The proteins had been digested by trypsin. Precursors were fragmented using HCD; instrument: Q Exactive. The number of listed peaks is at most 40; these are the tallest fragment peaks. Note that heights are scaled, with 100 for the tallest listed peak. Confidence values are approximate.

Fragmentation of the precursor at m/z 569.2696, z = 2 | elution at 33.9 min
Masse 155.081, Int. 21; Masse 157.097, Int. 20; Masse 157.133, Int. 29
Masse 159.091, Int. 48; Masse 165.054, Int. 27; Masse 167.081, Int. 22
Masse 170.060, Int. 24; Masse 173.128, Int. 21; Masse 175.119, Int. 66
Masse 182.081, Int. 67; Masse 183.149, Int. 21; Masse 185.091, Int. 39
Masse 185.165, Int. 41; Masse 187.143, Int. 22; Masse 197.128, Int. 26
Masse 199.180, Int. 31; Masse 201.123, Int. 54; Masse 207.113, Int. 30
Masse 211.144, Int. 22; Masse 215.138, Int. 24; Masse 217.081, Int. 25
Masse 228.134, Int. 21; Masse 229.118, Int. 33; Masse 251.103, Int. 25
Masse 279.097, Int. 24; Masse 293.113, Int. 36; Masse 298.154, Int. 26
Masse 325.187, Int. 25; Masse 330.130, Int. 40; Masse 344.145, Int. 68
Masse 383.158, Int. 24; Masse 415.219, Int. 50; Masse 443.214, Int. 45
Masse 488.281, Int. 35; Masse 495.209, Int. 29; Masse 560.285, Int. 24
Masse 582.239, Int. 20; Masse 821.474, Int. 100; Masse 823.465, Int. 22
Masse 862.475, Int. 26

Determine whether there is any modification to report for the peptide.
No, none to report.

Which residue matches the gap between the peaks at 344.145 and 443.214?
Gap of 99.069 observed, consistent with residue mass 99.068 for valine (V).

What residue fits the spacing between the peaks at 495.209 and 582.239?
The match is serine (S): gap 87.030, residue mass 87.032.

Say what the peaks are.
y1 182.08
y4 495.21
y5 582.24
b2 229.12
b3 344.15
b4 443.21
y2-H2O 293.11
a2 201.12
a4 415.22
internal DDV 330.13

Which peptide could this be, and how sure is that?
1. IDDVISPSEY, very strong

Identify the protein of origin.
T-complex protein 1 subunit epsilon (LOC104218922, A0A1U7VZL2, Nicotiana sylvestris), residues 526 to 535; it is shared, with other genes numbering 1.

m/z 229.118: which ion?
m/z 229.118 is labelled b2, which refers to the first 2 residues (ID), charge 1+.